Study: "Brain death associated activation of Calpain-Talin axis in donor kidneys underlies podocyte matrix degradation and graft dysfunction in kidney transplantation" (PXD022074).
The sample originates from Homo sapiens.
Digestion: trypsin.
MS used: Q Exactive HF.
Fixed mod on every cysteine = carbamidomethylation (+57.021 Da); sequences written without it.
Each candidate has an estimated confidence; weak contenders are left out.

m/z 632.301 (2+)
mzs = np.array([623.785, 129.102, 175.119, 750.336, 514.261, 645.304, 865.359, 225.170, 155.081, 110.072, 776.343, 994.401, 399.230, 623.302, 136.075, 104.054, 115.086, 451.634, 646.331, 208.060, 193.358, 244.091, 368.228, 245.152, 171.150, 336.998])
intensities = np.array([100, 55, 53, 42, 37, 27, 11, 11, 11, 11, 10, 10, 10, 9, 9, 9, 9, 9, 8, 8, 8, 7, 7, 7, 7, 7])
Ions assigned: 175.119 y1+, 750.336 y6+, 865.359 y7+, 994.401 y8+, 399.230 b3+, 514.261 b4+, 645.304 b5+, 776.343 b6+, 623.302 precursor-H2O++, 623.785 precursor-NH3++, 104.054 immonium M
Putative peptide: RIEDMMNQAR
ID confidence: almost certain, 99%
Runners-up: n/a
Monoisotopic mass: 1262.5860 Da | Backbone bonds with an ion: 6 of 9 | Source protein: Huntingtin-interacting protein 1-related protein (HIP1R, O75146) | Neutral mass: 1262.587 Da | Order not fixed by the main ion series: R1-I2, N7-A9